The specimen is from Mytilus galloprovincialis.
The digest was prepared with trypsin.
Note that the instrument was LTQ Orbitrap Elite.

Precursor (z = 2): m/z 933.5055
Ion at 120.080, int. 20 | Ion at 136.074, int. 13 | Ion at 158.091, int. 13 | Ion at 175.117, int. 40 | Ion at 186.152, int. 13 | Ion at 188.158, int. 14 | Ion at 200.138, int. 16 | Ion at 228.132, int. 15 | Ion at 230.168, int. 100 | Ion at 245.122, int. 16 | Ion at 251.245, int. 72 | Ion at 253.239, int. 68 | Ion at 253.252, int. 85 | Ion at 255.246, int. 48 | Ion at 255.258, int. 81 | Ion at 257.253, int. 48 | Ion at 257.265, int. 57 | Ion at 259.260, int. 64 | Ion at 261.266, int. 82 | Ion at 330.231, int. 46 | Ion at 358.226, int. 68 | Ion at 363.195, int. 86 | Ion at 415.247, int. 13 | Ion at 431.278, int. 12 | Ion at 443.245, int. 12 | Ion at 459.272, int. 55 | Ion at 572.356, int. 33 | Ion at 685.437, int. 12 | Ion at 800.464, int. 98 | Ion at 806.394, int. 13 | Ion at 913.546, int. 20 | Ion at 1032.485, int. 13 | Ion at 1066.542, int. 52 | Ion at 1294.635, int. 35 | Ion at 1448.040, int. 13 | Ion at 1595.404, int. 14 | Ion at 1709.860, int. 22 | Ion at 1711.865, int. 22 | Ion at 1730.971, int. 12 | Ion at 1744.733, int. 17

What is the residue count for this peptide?
Number of residues: 15.

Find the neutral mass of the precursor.
Take the m/z, subtract 1.00728, multiply what remains by 2, and you get 1864.996 Da.

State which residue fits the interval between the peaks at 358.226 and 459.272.
Gap: 101.046 | Match: threonine (T) | Residue mass: 101.048

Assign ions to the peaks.
175.117 y1 +R, 363.195 y3 +TS, 806.394 y8, 1066.542 y10 +IF, 358.226 b1 +(+229.16)-Q, 459.272 b2 +T, 572.356 b3 +I, 685.437 b4 +L, 800.464 b5 +D, 913.546 b6 +I, 158.091 y1-NH3, 245.122 y2-NH3, 330.231 a1, 431.278 a2, 443.245 int TILD, 120.080 F immonium, 230.168 whole tag

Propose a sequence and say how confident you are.
(+229.16)-QTILDIFSAGIDTSR, very strong

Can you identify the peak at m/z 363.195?
That's y3 at m/z 363.195, in other words the last 3 residues (TSR), charge 1+.

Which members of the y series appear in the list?
y1, y3, y8 and y10.

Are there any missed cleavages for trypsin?
There are none.